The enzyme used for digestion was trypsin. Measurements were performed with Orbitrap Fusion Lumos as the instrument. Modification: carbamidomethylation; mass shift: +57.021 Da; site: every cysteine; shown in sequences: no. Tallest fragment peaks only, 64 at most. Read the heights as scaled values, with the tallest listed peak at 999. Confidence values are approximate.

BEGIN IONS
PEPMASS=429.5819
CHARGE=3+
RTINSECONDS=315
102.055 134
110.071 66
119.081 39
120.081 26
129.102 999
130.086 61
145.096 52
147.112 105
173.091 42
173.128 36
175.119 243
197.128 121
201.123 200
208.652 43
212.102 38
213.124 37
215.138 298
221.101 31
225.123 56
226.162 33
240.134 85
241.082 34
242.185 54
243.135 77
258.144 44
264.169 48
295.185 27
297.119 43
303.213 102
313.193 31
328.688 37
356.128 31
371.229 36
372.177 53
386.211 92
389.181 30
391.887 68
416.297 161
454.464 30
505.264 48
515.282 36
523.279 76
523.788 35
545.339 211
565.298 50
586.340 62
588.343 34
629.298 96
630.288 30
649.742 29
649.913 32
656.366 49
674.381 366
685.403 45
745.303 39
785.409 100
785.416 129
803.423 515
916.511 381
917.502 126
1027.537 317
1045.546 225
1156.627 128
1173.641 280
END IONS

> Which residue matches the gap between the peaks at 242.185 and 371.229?
Peak-to-peak difference 129.044; matches glutamate (E), residue mass 129.043.

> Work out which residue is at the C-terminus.
Arginine, symbol R.

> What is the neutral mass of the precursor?
A neutral mass of 1285.724 Da follows from (m/z − 1.00728) × 3.

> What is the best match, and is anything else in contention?
  IKELEEELKR (very high)

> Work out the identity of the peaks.
y1+ 175.119, y2+ 303.213, y3+ 416.297, y3++ 208.652, y4+ 545.339, y5+ 674.381, y6+ 803.423, y7+ 916.511, y8+ 1045.546, y8++ 523.279, y9+ 1173.641, y9+++ 391.887, b2+ 242.185, b3+ 371.229, y4-H2O++ 264.169, y5-H2O+ 656.366, y5-H2O++ 328.688, y6-H2O+ 785.416, y8-H2O+ 1027.537, y9-NH3+ 1156.627, internal EL-CO 215.138, internal EL-H2O 225.123, internal KE-H2O 240.134, internal EL 243.135, internal KE 258.144, internal ELE 372.177, Imm-E 102.055